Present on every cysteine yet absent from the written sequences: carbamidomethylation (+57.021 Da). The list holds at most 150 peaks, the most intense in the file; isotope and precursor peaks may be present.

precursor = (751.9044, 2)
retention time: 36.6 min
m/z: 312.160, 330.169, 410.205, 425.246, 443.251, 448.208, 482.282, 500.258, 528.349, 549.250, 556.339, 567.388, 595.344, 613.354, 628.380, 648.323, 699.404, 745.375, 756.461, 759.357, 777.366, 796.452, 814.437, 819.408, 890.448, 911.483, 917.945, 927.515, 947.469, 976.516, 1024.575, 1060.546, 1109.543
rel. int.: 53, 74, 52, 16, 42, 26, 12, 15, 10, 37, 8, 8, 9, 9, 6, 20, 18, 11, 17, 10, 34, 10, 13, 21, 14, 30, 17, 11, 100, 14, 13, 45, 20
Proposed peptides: {"LSELLGIEVTKADD": "confident"}
PTMs: none
Monoisotopic mass: 1501.7876 Da
Mass error: +4.5 ppm
Matched intensity: 63%
Bond coverage: 8 of 13
Protein: Phosphoglycerate kinase 1, chloroplastic (PGK1, Q9LD57)
Protein positions: 159-172
Observed mass: 1501.794 Da
Termini: one end was not made by the enzyme
Peak annotations: b3-H2O 312.160, b3 330.169, b4-H2O 425.246, b4 443.251, y4 448.208, y5 549.250, b5 556.339, b6-H2O 595.344, b6 613.354, y6 648.323, y7-H2O 759.357, y7 777.366, y8 890.448, y9 947.469, y10 1060.546

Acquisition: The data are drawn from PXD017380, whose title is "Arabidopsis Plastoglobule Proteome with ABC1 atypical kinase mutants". Source organism: Arabidopsis thaliana. Conditions of this sample: strain: Col-0; time: 2.5 weeks growth; medium: soil, 16 hour photoperiod. The digestion used trypsin. Acquired on Q Exactive.